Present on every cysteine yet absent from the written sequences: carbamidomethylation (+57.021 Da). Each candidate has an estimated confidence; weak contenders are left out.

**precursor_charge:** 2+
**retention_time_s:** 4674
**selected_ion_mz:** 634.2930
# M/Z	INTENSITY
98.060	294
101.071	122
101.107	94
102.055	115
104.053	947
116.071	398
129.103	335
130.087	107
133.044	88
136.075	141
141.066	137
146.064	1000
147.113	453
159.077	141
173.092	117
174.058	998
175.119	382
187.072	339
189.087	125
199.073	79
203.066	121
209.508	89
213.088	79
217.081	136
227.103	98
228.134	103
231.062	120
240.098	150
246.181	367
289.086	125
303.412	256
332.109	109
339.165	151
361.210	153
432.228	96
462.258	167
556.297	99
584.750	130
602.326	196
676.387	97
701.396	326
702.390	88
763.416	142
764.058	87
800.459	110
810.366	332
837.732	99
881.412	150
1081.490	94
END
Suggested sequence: (+42.01)-MDDTSTLTDVK
How sure: 0.99
PTMs: acetylation on the N-terminus
Monoisotopic mass: 1266.5649 Da
Mass error: +5.1 ppm
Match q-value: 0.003
Neutral mass: 1266.571 Da
Order taken from the database: D3-T4, T6-L7
Fragment annotation: 101.107 is K immonium, 104.053 is M immonium, 129.103 is y1-H2O, 130.087 is y1-NH3, 146.064 is a1, 147.113 is y1, 174.058 is b1, 189.087 is TS internal, 199.073 is DT-H2O internal, 203.066 is DD-CO internal, 217.081 is DT internal, 231.062 is DD internal, 246.181 is y2, 289.086 is b2, 332.109 is DDT internal, 361.210 is y3, 462.258 is y4, 676.387 is y6, 763.416 is y7

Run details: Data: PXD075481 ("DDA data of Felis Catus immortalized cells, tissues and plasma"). Material from Felis catus was analysed. Recorded for this sample: material: brain tissue; health: healthy. Proteins were digested with trypsin. The mass spectrometer used was Q Exactive HF, with HCD as the fragmentation method.